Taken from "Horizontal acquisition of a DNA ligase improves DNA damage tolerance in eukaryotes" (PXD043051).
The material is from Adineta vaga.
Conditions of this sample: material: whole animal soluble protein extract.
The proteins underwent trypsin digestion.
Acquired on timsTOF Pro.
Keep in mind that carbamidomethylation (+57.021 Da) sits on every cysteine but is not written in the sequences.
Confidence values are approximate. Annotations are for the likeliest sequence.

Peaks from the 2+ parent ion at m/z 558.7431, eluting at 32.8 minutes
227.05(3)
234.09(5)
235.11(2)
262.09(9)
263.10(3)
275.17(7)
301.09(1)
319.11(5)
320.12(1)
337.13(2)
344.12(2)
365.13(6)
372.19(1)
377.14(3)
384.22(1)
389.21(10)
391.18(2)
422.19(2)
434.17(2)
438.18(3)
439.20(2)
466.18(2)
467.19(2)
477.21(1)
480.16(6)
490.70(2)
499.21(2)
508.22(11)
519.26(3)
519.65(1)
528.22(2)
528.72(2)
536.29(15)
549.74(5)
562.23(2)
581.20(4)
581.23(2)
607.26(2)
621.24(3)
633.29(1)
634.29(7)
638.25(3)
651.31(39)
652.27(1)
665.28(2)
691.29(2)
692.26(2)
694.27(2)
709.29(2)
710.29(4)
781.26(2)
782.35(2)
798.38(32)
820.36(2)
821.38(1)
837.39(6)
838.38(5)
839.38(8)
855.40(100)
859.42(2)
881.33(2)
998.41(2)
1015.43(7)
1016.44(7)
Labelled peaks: 275.17: y3 +GAK, 389.21: y4 +N, 536.29: y5 +F, 651.31: y6 +D, 798.38: y7 +F, 855.40: y8 +G, 1015.43: y9 +C, 508.22: y9²⁺, 262.09: b2 +TC, 319.11: b3 +G, 466.18: b4 +F, 581.20: b5 +D, 372.19: y4-NH3, 519.26: y5-NH3, 633.29: y6-H2O, 634.29: y6-NH3, 391.18: y7-NH3²⁺, 837.39: y8-H2O, 838.38: y8-NH3, 998.41: y9-NH3, 499.21: y9-H2O²⁺, 301.09: b3-H2O, 881.33: b8-H2O, 234.09: a2, 438.18: a4, 549.74: precursor-H2O²⁺, 235.11: int. FD-CO, 263.10: int. FD, 320.12: int. GFD, 377.14: int. DFN, 434.17: int. DFNG, 467.19: int. GFDF, 480.16: int. CGFD, 1016.44: y9 13C
Likeliest peptide: TCGFDFNGAK
Reliability: 99%
Precursor mass error: +0.9 ppm
Share of listed intensity explained: 82%
Bond coverage: 7 of 9
Stretches of unproven order: G8-K10